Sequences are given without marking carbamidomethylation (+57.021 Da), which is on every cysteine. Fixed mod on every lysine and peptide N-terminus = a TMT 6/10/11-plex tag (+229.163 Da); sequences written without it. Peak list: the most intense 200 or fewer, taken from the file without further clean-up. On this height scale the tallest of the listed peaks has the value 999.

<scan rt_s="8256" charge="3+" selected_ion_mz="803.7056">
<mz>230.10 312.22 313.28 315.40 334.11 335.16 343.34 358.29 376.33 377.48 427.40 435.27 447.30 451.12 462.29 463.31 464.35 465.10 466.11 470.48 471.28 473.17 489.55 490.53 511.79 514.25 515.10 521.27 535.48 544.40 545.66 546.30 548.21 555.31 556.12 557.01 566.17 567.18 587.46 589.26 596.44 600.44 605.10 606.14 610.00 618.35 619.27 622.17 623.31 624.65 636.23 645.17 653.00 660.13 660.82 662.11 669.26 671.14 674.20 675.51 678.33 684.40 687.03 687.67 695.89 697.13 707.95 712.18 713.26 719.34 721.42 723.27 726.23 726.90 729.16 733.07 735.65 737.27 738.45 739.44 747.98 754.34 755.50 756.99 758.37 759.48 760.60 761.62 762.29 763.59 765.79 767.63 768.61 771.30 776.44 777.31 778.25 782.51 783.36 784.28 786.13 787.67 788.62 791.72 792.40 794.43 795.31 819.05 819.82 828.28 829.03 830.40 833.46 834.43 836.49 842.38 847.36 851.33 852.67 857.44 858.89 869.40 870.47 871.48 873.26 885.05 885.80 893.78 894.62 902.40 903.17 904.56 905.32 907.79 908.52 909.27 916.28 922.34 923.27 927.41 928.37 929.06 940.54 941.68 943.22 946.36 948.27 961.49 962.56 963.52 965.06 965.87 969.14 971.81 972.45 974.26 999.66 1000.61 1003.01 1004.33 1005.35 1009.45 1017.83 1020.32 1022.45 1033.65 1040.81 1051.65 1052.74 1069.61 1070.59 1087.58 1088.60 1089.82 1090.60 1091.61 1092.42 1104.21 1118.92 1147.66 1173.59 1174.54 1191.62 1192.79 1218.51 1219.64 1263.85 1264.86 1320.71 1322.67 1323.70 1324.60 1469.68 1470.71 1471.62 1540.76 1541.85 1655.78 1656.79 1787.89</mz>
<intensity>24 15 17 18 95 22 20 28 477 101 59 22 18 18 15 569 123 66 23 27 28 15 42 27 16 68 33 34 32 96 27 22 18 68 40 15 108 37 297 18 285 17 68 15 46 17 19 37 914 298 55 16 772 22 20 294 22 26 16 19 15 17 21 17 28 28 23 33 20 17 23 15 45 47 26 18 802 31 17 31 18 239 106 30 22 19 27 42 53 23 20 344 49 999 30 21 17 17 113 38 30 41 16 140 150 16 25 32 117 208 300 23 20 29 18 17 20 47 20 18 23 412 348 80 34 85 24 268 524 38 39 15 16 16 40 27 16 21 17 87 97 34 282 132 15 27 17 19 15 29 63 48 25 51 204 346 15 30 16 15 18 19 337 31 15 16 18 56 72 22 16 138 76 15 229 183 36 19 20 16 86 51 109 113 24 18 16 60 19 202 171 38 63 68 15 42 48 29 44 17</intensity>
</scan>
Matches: {"QYDFSGYTMFADMCSK": "almost certain, 99%"}
Modified residues: only the fixed ones
Calculated monoisotopic mass: 2408.0893 Da
Share of listed intensity explained: 60%
Protein: Beta-amylase (PAPYR_7290, A0ABQ8UFY0)
Identified fragments: 771.30 [b11++], 623.31 [y3], 735.65 [b10++], 653.00 [b9-H2O++], 463.31 [y2], 376.33 [y1], 869.40 [y5], 974.26 [b14++], 1017.83 [b15++], 587.46 [b8-H2O++], 662.11 [b9++], 596.44 [b8++], 940.54 [y6], 893.78 [b13++], 754.34 [y4], 1090.60 [b7], 828.28 [b12++], 1322.67 [b9], 1091.61 [b7 iso1], 1323.70 [b9 iso1], 1087.58 [y7], 941.68 [y6 iso1], 464.35 [y2 iso1], 783.36 [b4], 1191.62 [b8], 755.50 [y4 iso1], 377.48 [y1 iso1], 544.40 [y7++], 927.41 [b6], 1173.59 [b8-H2O], 885.05 [b13-H2O++], 1088.60 [y7 iso1], 1470.71 [b10 iso1], 1469.68 [b10], 636.23 [b3], 1174.54 [b8-H2O iso1], 1541.85 [b11 iso1], 610.00 [y8++], 1540.76 [b11], 784.28 [b4 iso1], 521.27 [b2], 1655.78 [b12], 1218.51 [y8], 1219.64 [y8 iso1]

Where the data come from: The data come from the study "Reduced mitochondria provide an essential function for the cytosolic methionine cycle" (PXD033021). Species of origin: Paratrimastix pyriformis. Experimental condition: material: cells; tmt channels: differential centrifugation subcellular fractions (LOPIT). Protease for the digest: trypsin. The spectra come from Orbitrap Fusion, and fragmentation was by CID. MS2 resolution: low (0.5 m/z tolerance).